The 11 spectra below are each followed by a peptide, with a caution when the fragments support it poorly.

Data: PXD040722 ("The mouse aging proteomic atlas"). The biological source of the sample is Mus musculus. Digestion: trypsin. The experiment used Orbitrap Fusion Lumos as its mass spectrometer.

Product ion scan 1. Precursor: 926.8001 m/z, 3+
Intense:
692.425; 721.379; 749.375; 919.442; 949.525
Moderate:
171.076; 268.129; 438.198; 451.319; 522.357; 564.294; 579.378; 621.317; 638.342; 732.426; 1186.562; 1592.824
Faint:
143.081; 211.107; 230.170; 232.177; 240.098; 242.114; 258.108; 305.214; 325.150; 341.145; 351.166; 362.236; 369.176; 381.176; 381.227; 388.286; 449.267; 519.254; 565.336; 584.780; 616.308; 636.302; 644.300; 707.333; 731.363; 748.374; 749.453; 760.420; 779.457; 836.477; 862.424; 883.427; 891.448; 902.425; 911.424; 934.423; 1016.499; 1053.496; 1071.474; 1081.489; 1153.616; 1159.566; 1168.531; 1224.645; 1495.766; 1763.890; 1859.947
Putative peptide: [TMTpro]-GSDGQP[Oxidation]GPP[Oxidation]GPP[Oxidation]GTAGFP[Oxidation]GSP[Oxidation]GAK[TMTpro] (0.75); or something unlisted (0.25)
Peaks accounted for: 749.375 b_5+, 692.425 y_4+, 949.525 y_7+, 919.442 b_7+, 721.379 a_5+, 564.294 b_3+, 451.319 y_1+, 171.076 int P[Oxidation]G, 438.198 int P[Oxidation]GPP[Oxidation]G, 579.378 y_3+, 621.317 b_4+, 1186.562 b_10+, 268.129 int P[Oxidation]GP, 1592.824 y_14+, 522.357 y_2+, 258.108 int P[Oxidation]GS, 779.457 y_5+, 362.236 b_1+, 731.363 b_5-H2O+, 305.214 cleaved tag, 1859.947 y_17+, 836.477 y_6+, 143.081 int P[Oxidation]G-CO, 902.425 b_7-NH3+, 1153.616 y_9+, 325.150 int GPP[Oxidation]G, 449.267 b_2+, 369.176 int PP[Oxidation]GT, 240.098 int P[Oxidation]GS-H2O, 891.448 a_7+, 1016.499 b_8+, 1495.766 y_13+, 381.176 int P[Oxidation]GPP[Oxidation], 381.227 y_5-H2O++, 211.107 int PP[Oxidation], 1224.645 y_10+, 862.424 b_6+, 242.114 int QP[Oxidation]

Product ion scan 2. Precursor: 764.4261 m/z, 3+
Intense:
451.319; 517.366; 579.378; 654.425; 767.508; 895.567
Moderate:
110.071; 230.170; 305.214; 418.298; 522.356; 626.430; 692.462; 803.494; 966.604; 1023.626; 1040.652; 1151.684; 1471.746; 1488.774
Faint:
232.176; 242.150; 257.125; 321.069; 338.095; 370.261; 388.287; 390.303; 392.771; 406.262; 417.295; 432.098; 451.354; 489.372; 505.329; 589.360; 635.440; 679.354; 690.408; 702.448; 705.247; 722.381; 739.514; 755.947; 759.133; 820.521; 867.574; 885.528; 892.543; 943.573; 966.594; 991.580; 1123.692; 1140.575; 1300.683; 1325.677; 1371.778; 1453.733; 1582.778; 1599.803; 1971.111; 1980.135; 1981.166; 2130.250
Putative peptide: [+304.2071]-IVHIQAGQC[+45.9877]GNQIGAK[+304.2071] (0.45); or [+304.2071]-IVHLQAGQC[+45.9877]GNQIGAK[+304.2071] (0.45)
Peaks accounted for, assuming the first: 579.378 y_3+, 654.425 b_3+, 895.567 b_5+, 517.366 b_2+, 451.319 y_1+, 767.508 b_4+, 692.462 y_4+, 522.356 y_2+, 418.298 b_1+, 1023.626 b_7+, 626.430 a_3+, 966.604 b_6+, 110.071 immonium H, 1151.684 b_8+, 1471.746 b_11+, 305.214 cleaved tag, 803.494 y_5-NH3+, 1599.803 b_12+, 1123.692 a_8+, 867.574 a_5+, 390.303 a_1+, 1582.778 b_12-NH3+, 1140.575 y_8+, 991.580 y_7+, 820.521 y_5+, 739.514 a_4+, 505.329 y_2-NH3+, 1300.683 b_9+, 242.150 int IQ, 257.125 int QAG, 679.354 b_10++, 489.372 a_2+, 321.069 int C[+45.9877]GN, 1453.733 b_11-H2O+

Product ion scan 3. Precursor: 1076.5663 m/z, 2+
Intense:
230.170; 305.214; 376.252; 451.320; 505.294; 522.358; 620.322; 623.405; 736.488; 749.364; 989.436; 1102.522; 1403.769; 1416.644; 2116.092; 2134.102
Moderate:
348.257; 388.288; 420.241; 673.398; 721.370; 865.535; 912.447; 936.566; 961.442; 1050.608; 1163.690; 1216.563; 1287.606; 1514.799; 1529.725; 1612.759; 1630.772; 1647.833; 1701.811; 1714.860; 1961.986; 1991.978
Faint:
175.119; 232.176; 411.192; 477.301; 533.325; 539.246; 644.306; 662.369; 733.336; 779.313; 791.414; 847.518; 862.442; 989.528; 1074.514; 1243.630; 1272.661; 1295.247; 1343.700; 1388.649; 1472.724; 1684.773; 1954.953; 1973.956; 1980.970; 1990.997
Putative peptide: [TMTpro]-AEDEE[Dehydrated]EINAELTAK[TMTpro] (0.45); or [TMTpro]-AEDEEE[Dehydrated]INAELTAK[TMTpro] (0.45)
Peaks accounted for, assuming the first: 620.322 b_3+, 451.320 y_1+, 522.358 y_2+, 1416.644 b_10+, 749.364 b_4+, 623.405 y_3+, 376.252 b_1+, 1403.769 y_10+, 736.488 y_4+, 305.214 cleaved tag, 989.436 b_6+, 505.294 b_2+, 1102.522 b_7+, 1529.725 b_11+, 1216.563 b_8+, 1287.606 b_9+, 1050.608 y_7+, 865.535 y_5+, 721.370 a_4+, 1514.799 y_11-H2O+, 1630.772 b_12+, 348.257 a_1+, 936.566 y_6+, 1163.690 y_8+, 961.442 a_6+, 1701.811 b_13+, 1612.759 b_12-H2O+, 1647.833 y_12+, 1388.649 a_10+, 847.518 y_5-H2O+, 1684.773 b_13-NH3+, 477.301 a_2+

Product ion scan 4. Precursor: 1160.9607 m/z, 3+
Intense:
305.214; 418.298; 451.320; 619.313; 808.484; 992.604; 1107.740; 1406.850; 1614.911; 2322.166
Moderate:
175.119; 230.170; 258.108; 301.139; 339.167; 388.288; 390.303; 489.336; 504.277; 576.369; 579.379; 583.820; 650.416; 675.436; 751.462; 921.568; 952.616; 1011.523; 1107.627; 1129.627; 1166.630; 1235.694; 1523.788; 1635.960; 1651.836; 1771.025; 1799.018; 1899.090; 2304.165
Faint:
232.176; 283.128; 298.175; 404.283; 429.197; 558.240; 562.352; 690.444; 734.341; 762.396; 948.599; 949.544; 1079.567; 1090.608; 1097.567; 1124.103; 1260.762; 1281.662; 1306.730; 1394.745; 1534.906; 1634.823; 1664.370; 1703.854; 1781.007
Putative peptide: [+304.2071]-IASVK[+304.2071]PSDAGTYVC[+45.9877]QAQN[+0.9840]ALGTAQK[+304.2071] (0.90)
Peaks accounted for: 451.320 y_1+, 992.604 y_7+, 305.214 cleaved tag, 1107.740 b_5+, 808.484 y_5+, 418.298 b_1+, 1406.850 b_8+, 1107.627 y_8+, 579.379 y_2+, 921.568 y_6+, 650.416 y_3+, 1799.018 b_12+, 751.462 y_4+, 675.436 b_4+, 1635.960 b_11+, 489.336 b_2+, 576.369 b_3+, 1771.025 a_12+, 1523.788 y_24-NH3++, 390.303 a_1+, 1235.694 y_9+, 690.444 int ASVK[+304.2071], 1079.567 b_15-NH3++, 1781.007 b_12-H2O+, 1306.730 y_10+, 1090.608 y_8-NH3+, 949.544 b_13++, 1534.906 b_10+, 562.352 y_2-NH3+

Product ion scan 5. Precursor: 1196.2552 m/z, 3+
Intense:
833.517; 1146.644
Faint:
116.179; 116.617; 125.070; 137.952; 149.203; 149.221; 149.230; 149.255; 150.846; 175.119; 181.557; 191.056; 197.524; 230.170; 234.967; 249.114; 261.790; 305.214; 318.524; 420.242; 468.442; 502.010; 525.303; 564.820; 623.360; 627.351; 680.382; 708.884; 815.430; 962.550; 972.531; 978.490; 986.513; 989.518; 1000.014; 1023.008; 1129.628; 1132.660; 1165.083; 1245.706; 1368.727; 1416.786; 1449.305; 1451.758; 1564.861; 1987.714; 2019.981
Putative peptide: [+304.2071]-DSAQK[+304.2071]DDM[+15.9949]IFEDC[+45.9877]GNVPSEPK[+304.2071]ER selected as M+2 (0.90)
Peaks accounted for: 1146.644 y_7+, 833.517 y_4+, 1368.727 b_7+, 420.242 b_1+, 1416.786 y_10+, 1245.706 y_8+, 305.214 cleaved tag, 175.119 y_1+, 564.820 y_7-H2O++, 1451.758 b_8-CH4SO+, 623.360 y_8++, 627.351 b_6++, 2019.981 b_12+, 680.382 y_9++, 962.550 y_5+, 972.531 int PSEPK[+304.2071]E, 525.303 y_6++

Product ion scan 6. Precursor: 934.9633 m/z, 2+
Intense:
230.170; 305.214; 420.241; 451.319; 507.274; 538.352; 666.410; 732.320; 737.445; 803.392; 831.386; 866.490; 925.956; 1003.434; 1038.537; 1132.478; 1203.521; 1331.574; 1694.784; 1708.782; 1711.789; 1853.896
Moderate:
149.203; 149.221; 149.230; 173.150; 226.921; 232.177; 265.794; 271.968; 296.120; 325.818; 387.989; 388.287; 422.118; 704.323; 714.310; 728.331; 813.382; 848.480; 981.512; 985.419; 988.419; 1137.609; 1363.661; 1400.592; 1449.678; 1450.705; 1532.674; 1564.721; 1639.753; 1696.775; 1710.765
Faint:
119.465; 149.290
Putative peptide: [+304.2071]-DC[+45.9877]YVGDEAQSK[+304.2071] (0.85); or something unlisted (0.15)
Peaks accounted for: 538.352 y_2+, 1003.434 b_6+, 420.241 b_1+, 451.319 y_1+, 866.490 y_5+, 305.214 cleaved tag, 666.410 y_3+, 1038.537 y_7+, 737.445 y_4+, 925.956 precursor-H2O++, 1331.574 b_9+, 831.386 b_4+, 1132.478 b_7+, 1203.521 b_8+, 1137.609 y_8+, 985.419 b_6-H2O+, 1400.592 b_10-H2O+, 981.512 y_6+, 1449.678 y_10+, 848.480 y_5-H2O+

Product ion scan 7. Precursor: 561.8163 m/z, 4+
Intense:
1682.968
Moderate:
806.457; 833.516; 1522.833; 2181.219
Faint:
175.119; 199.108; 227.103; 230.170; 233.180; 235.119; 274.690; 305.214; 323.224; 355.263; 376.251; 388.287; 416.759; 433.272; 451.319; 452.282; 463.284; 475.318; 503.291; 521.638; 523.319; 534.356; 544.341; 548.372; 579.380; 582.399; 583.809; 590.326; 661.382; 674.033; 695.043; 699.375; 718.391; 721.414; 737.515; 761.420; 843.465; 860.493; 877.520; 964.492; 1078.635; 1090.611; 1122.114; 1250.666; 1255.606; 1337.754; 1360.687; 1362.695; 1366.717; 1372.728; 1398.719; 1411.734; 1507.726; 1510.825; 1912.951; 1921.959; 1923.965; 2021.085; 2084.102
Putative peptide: [TMTpro]-K[TMTpro]PEDW[Dioxidation]DERPK[TMTpro] (0.40); or something unlisted (0.60)
Peaks accounted for: 833.516 y_4+, 1411.734 b_6+, 305.214 cleaved tag, 1507.726 y_9+, 451.319 y_1+, 548.372 y_2+, 737.515 b_1+, 583.809 y_6++, 1078.635 b_4+, 274.690 y_2++

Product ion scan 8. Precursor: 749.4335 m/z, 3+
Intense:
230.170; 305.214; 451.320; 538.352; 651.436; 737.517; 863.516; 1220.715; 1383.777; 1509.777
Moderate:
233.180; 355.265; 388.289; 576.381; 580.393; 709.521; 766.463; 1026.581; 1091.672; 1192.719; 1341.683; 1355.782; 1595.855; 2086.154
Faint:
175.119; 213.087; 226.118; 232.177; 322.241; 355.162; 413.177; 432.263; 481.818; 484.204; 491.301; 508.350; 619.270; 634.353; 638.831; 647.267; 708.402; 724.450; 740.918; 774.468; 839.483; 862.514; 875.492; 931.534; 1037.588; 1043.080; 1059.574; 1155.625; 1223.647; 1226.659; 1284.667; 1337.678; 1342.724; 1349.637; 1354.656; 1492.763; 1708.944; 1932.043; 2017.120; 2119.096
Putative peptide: [TMTpro]-K[TMTpro]PQEEYPDLSK[TMTpro] (0.99)
Explained intensity: 69%
Cleavage: one end was not made by the enzyme
Residues whose order the peaks leave open: P2-Q3
Peaks accounted for: 863.516 y_5+, 737.517 b_1+, 1220.715 b_5+, 651.436 y_3+, 1383.777 b_6+, 538.352 y_2+, 1509.777 y_10+, 451.320 y_1+, 305.214 cleaved tag, 1192.719 a_5+, 1091.672 b_4+, 1355.782 a_6+, 1595.855 b_8+, 766.463 y_4+, 1026.581 y_6+, 709.521 a_1+, 213.087 int PD, 481.818 b_3++, 1155.625 y_7+, 484.204 int PQEE, 226.118 int PQ, 432.263 y_5++, 647.267 int PQEEY, 1284.667 y_8+, 355.162 int PQE, 1492.763 y_10-NH3+, 740.918 b_7++, 1708.944 b_9+

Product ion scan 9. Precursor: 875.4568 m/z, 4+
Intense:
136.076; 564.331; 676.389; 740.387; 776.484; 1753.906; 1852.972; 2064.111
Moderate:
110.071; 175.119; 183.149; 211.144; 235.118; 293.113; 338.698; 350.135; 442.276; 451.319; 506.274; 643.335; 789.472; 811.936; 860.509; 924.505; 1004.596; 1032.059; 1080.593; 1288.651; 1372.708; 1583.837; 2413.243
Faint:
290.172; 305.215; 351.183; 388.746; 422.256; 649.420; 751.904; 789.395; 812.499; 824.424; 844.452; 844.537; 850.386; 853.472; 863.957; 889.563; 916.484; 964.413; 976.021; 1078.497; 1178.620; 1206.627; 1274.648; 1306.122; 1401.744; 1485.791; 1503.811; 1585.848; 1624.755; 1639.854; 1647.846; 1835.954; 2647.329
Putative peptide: [TMTpro]-TTGIVLDSGD[Dehydrated]GVTHNVPIYEGYALPHAIM[Oxidation]R (0.55); or [TMTpro]-TTGIVLDS[Dehydrated]GDGVTHNVPIYEGYALPHAIM[Oxidation]R (0.30); or something unlisted (0.15)
Peaks accounted for, assuming the first: 676.389 y_6-CH4SO+, 740.387 y_6+, 136.076 immonium Y, 1852.972 b_16+, 776.484 b_5+, 1753.906 b_15+, 564.331 b_3+, 789.472 y_7-CH4SO+, 860.509 y_8-CH4SO+, 1032.059 b_18++, 1080.593 y_10-CH4SO+, 110.071 immonium H, 1004.596 b_7+, 643.335 y_5+, 924.505 y_8+, 211.144 int PI, 506.274 y_4+, 175.119 y_1+, 235.118 int PH, 442.276 y_4-CH4SO+, 350.135 int YEG, 293.113 int YE, 1372.708 y_12-CH4SO+, 183.149 int PI-CO, 1206.627 b_21++, 853.472 y_7+, 1639.854 b_14+, 1485.791 y_13-CH4SO+, 305.215 cleaved tag, 1835.954 b_16-NH3+, 889.563 b_6+, 1401.744 b_12+

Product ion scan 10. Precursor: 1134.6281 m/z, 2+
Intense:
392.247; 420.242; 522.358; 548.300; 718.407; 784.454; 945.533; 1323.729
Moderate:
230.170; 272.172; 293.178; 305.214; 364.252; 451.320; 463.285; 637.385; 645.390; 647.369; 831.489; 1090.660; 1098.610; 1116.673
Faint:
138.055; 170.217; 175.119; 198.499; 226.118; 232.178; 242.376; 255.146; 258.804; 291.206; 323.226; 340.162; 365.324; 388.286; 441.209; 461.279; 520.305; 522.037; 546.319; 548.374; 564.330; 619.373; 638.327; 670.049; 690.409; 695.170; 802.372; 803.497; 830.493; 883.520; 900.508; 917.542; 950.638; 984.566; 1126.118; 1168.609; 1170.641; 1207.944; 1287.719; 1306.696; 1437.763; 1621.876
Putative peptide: [TMTpro]-N[Deamidated]QVALNPQNTVFDAK[TMTpro] (0.99)
Explained intensity: 71%
Residues whose order the peaks leave open: P7-Q8
Peaks accounted for: 420.242 b_1+, 522.358 y_2+, 945.533 b_6+, 718.407 b_4+, 1323.729 y_9+, 548.300 b_2+, 784.454 y_4+, 392.247 a_1+, 831.489 b_5+, 647.369 b_3+, 451.320 y_1+, 637.385 y_3+, 305.214 cleaved tag, 1098.610 y_7+, 984.566 y_6+, 1437.763 y_10+, 619.373 a_3+, 226.118 int PQ, 690.409 a_4+, 340.162 int NPQ, 883.520 y_5+, 1306.696 y_9-NH3+, 1170.641 b_8+, 441.209 int PQNT, 917.542 a_6+, 1126.118 precursor-NH3++, 803.497 a_5+, 1621.876 y_12+, 520.305 a_2+

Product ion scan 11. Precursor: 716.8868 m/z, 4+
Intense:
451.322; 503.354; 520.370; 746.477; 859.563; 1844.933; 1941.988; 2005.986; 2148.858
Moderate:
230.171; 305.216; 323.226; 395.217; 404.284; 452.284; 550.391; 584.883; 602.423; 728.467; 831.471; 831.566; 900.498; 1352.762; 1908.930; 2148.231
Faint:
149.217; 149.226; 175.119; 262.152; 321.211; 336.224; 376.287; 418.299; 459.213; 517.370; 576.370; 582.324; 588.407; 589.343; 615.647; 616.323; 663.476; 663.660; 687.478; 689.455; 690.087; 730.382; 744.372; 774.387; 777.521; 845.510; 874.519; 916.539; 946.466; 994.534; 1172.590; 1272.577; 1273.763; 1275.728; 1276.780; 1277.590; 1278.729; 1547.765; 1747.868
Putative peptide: [TMTpro]-VVVSGLPPSGSW[Dioxidation]QDLK[TMTpro]DHM[Oxidation]R (0.30); or something unlisted (0.70)
Peaks accounted for: 746.477 b_5+, 1941.988 y_14-CH4SO+, 503.354 b_2+, 2005.986 y_14+, 859.563 b_6+, 1844.933 y_13-CH4SO+, 1908.930 y_13+, 404.284 b_1+, 305.216 cleaved tag, 831.566 a_6+, 602.423 b_3+, 395.217 y_3-CH4SO+, 728.467 b_5-H2O+, 175.119 y_1+, 376.287 a_1+, 689.455 b_4+, 1172.590 y_18-H2O++, 459.213 y_3+, 1747.868 y_12-CH4SO+